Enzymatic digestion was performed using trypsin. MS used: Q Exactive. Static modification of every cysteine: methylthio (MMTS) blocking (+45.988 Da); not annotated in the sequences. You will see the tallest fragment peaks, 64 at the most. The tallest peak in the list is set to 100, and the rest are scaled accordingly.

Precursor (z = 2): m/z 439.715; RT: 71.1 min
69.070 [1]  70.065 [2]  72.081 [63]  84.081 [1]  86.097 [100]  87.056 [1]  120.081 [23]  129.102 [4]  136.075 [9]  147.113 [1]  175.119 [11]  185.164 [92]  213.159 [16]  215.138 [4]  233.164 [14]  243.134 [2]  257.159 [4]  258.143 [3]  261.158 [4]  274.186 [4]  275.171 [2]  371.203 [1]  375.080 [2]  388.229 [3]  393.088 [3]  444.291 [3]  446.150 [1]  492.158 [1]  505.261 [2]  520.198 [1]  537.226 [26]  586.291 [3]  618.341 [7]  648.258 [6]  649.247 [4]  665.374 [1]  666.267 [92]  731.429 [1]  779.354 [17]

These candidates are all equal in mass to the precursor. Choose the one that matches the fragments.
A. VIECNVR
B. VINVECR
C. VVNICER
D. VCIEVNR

Select A (VIECNVR). Matching b and y ions: 7 for A, 4 for B, 2 for C and 3 for D.

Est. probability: 99%
Fragment ions: 72.081: imm. V, 86.097: imm. L/I, 87.056: imm. N, 175.119: y1, 185.164: a2, 213.159: b2, 215.138: internal-IE-CO, 243.134: internal-IE, 257.159: y2-NH3, 274.186: y2, 371.203: y3-NH3, 375.080: internal-ECN-H2O, 388.229: y3, 393.088: internal-ECN, 492.158: internal-ECNV, 520.198: y4-NH3, 537.226: y4, 648.258: y5-H2O, 649.247: y5-NH3, 666.267: y5, 779.354: y6